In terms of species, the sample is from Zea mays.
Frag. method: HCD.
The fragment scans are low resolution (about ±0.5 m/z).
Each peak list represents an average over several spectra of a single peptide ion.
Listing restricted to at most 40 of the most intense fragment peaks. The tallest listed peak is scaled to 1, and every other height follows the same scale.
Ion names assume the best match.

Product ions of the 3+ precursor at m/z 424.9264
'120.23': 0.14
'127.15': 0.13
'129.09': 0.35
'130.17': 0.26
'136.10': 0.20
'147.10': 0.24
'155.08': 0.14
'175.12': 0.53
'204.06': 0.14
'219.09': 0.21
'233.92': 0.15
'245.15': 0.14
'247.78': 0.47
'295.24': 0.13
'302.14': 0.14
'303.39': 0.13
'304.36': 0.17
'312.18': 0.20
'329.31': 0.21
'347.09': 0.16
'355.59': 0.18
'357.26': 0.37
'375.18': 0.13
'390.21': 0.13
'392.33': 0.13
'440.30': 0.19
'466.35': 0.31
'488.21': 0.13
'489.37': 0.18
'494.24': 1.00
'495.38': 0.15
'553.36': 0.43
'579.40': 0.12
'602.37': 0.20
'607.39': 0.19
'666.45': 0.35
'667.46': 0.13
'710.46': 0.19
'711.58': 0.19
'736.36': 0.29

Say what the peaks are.
a1+ 129.09 | y1+ 175.12 | b4++ 247.78 | b5-H2O++ or y2-NH3+ 295.24 | b5++ 304.36 | y2+ 312.18 | a3+ 329.31 | b3+ 357.26 | y6++ 390.21 | y3+ 440.30 | a4+ 466.35 | b4+ 494.24 | b4+ M+1 495.38 | y4+ 553.36 | b5+ 607.39 | y5+ 666.45 | y5+ M+1 667.46

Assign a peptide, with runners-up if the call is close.
RTVHLLIQHR 99%

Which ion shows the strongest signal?
m/z 494.24 is due to b4+, that is, the first 4 residues (RTVH), charge 1+.

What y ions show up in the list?
y1, y2, y3, y4, y5 and y6.

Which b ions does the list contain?
b3, b4 and b5.